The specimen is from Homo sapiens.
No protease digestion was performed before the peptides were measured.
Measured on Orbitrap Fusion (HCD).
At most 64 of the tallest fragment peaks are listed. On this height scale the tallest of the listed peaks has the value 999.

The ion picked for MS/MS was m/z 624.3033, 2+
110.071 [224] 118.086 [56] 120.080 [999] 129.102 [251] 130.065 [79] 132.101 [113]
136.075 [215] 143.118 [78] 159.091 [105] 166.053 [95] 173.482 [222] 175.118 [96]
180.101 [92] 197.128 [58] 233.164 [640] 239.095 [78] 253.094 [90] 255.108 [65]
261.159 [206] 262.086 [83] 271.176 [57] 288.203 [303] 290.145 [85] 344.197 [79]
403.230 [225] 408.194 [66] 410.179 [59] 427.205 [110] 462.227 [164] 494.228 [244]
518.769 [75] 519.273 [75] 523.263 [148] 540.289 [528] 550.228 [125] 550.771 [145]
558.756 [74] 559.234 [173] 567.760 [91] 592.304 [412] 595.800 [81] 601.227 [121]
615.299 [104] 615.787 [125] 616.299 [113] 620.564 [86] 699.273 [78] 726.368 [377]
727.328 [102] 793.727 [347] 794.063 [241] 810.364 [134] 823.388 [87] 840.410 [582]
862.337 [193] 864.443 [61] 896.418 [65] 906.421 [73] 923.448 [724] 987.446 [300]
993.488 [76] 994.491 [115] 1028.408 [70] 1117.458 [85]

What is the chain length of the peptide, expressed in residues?
9 amino acid residues.

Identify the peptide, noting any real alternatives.
  FLM[Oxidation]NWHDRL [near certain]

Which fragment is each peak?
110.071 -> imm H | 120.080 -> imm F | 132.101 -> y1 | 159.091 -> imm W | 233.164 -> a2 | 253.094 -> internal HD | 261.159 -> b2 | 262.086 -> internal M[Oxidation]N | 271.176 -> y2-NH3 | 288.203 -> y2 | 344.197 -> b3-CH4SO | 403.230 -> y3 | 408.194 -> b3 | 462.227 -> y7-CH4SO++ | 494.228 -> y7++ | 518.769 -> y8-CH4SO++ | 519.273 -> y8-CH4SO++ isotope | 523.263 -> y4-NH3 | 540.289 -> y4 | 550.771 -> y8++ | 558.756 -> b8++ | 592.304 -> precursor-CH4SO++ | 615.299 -> precursor-H2O++ | 615.787 -> precursor-NH3++ | 726.368 -> y5 | 823.388 -> y6-NH3 | 840.410 -> y6 | 923.448 -> y7-CH4SO | 987.446 -> y7

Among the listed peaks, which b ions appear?
b2, b3 and b8.

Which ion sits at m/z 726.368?
The peak at m/z 726.368 is y5: the last 5 residues (WHDRL), charge 1+.

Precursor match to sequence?
Calculated m/z 624.3031 implies an error of +0.3 ppm.

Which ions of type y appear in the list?
y1, y2, y3, y4, y5, y6, y7 and y8.